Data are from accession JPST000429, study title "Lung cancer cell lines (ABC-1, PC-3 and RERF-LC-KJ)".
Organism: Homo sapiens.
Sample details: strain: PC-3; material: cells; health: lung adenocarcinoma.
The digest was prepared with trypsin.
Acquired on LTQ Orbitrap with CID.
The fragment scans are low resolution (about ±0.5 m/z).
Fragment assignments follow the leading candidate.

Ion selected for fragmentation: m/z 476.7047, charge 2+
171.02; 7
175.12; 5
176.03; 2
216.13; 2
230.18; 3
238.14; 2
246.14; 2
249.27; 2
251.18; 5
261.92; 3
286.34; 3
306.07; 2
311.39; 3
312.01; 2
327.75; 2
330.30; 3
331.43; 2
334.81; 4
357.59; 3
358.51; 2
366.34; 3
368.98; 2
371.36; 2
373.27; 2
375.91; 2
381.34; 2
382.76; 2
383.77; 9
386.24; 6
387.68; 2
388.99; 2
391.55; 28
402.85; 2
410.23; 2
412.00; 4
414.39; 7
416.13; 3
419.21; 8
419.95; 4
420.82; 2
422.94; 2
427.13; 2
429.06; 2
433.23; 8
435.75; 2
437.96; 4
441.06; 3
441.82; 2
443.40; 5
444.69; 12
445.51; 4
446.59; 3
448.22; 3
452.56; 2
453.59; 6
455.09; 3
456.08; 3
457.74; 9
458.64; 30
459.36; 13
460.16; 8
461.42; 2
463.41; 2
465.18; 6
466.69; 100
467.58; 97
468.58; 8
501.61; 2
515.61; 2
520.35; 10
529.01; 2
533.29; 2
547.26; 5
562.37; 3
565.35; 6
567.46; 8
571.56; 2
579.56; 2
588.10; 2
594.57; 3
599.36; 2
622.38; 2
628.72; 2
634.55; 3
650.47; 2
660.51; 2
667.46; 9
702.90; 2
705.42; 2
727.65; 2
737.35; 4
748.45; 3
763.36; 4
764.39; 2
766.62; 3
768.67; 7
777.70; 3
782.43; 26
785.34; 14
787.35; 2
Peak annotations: 175.12 y1, 286.34 b3, 391.55 y3 or y6^2, 433.23 b4, 520.35 y4, 562.37 b5, 667.46 y5, 782.43 y6
Sequence: GLDM(ox)ETDR
Conf.: 98%
Other candidates: none found
PTMs: oxidation on M4
Molecular formula: C36H61N11O17S
Precursor error: -2.0 ppm
Intensity explained: 15%
Backbone bonds with an ion: 5 of 7
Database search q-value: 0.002
Neutral mass: 951.395 Da